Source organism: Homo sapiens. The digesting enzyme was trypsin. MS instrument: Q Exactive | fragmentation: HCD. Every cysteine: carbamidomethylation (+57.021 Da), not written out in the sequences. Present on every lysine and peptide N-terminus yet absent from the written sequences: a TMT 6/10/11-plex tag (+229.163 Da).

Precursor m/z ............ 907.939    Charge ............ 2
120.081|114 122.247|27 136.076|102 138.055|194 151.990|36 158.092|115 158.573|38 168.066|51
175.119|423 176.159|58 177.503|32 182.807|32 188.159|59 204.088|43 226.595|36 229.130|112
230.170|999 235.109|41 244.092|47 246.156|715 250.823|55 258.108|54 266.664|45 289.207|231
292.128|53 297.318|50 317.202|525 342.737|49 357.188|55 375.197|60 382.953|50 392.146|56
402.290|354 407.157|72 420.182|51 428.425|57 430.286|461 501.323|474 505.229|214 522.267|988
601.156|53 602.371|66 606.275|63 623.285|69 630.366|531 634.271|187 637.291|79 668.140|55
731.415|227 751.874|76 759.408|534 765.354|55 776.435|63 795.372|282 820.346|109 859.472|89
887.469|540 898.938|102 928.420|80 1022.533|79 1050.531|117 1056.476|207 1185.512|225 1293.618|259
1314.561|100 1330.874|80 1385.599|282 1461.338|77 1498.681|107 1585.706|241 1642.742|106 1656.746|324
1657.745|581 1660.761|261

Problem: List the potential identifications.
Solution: SLAEEQYQDFEAR (prob. 99%)

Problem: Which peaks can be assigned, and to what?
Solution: 120.081 imm(F); 136.076 imm(Y); 158.092 y_1-NH3; 175.119 y_1; 229.130 y_2-NH3; 230.170 cleaved tag; 244.092 internal QD; 246.156 y_2; 258.108 internal EQ; 289.207 a_1; 292.128 internal QY; 317.202 b_1; 357.188 y_3-H2O; 375.197 y_3; 392.146 internal DFE; 402.290 a_2; 407.157 internal YQD; 430.286 b_2; 501.323 b_3; 522.267 y_4; 602.371 a_4; 630.366 b_4; 637.291 y_5; 731.415 a_5; 759.408 b_5; 765.354 y_6; 859.472 a_6; 887.469 b_6; 898.938 precursor-H2O(2+); 928.420 y_7; 1022.533 a_7; 1050.531 b_7; 1056.476 y_8; 1185.512 y_9; 1293.618 b_9; 1314.561 y_10; 1385.599 y_11; 1498.681 y_12

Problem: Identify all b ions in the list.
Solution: b1, b2, b3, b4, b5, b6, b7 and b9.

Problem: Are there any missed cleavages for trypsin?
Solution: Zero missed sites.